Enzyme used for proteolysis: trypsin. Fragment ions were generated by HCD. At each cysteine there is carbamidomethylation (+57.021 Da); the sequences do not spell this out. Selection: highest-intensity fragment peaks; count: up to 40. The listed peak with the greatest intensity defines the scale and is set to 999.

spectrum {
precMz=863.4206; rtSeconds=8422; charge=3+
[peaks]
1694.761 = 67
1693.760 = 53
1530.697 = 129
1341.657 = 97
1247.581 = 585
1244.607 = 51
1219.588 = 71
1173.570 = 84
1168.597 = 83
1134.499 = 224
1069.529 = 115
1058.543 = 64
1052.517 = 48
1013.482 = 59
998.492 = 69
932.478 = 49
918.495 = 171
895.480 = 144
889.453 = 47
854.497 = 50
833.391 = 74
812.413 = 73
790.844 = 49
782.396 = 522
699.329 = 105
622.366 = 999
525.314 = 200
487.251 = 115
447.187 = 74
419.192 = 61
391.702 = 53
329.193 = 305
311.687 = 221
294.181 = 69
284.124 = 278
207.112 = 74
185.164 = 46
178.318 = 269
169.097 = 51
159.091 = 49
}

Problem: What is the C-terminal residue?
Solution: Arginine, written R.

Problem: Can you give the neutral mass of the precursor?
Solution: 2587.240 Da; that is (m/z − 1.00728) times 3.

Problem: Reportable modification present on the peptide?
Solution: No modifications to list.

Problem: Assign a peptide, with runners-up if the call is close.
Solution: SFYGIQHWDIPADYLCPPVPGR (prob. 0.99)

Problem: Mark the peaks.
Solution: 159.091: imm. W; 169.097: internal PA; 207.112: a2; 284.124: internal PAD; 294.181: internal PPV; 311.687: y6++; 329.193: y3; 391.702: y7++; 447.187: internal PADY; 525.314: y5; 622.366: y6; 699.329: b12-H2O++; 782.396: y7; 833.391: b7; 895.480: y8; 1058.543: y9; 1134.499: b9; 1173.570: y10; 1219.588: a10; 1244.607: y11; 1247.581: b10; 1341.657: y12; 1530.697: b13; 1693.760: b14; 1694.761: b14 13C

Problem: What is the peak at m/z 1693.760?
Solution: The peak at m/z 1693.760 belongs to b14, i.e. the first 14 residues (SFYGIQHWDIPADY), charge 1+.